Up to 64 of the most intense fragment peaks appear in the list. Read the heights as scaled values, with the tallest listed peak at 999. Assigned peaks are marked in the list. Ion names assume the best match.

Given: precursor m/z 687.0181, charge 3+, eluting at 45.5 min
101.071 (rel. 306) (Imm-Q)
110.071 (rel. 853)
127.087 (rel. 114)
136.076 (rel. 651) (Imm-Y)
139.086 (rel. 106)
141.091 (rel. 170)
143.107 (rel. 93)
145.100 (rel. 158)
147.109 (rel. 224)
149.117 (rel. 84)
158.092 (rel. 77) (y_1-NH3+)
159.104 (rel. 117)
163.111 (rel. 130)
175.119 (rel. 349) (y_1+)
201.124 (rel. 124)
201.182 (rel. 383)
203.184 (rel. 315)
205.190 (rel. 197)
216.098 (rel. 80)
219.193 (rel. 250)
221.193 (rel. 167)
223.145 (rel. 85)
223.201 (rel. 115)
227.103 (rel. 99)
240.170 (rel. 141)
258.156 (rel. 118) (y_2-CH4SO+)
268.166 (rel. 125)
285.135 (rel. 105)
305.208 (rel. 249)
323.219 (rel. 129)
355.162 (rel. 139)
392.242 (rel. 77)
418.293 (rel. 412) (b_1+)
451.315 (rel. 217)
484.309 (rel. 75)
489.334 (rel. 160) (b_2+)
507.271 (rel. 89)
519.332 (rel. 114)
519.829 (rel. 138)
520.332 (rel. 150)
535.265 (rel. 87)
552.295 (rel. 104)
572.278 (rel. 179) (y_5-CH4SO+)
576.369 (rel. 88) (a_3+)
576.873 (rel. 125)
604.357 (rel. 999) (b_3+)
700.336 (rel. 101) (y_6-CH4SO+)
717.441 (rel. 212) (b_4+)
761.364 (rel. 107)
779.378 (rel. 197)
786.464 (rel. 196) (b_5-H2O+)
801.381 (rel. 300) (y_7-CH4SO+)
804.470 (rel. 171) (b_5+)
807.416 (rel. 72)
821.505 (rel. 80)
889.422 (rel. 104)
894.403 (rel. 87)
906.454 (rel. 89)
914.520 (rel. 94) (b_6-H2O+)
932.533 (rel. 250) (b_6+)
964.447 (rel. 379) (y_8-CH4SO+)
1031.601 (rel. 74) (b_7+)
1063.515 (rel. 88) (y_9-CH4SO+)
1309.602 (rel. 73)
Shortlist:
#1 [iTRAQ8plex]-IADISQVYTQNAEM[Oxidation]R, 0.99
Formula: C80[13C]7H143N24[15N]O30S; Theoretical neutral mass: 2058.0359 Da; Mass error: -1.6 ppm; Intensity explained: 44%; Backbone bonds with an ion: 8 of 14; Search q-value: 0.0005; Observed mass: 2058.032 Da

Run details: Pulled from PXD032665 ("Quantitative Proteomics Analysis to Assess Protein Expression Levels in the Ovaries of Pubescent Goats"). In terms of species, the sample is from Capra hircus. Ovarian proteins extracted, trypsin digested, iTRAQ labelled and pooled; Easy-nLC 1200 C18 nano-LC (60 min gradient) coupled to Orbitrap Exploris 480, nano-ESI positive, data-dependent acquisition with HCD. Conditions of this sample: strain: Anhui white goat; material: ovary; itraq mix: prepubertal and pubertal ovaries. The digesting enzyme was trypsin.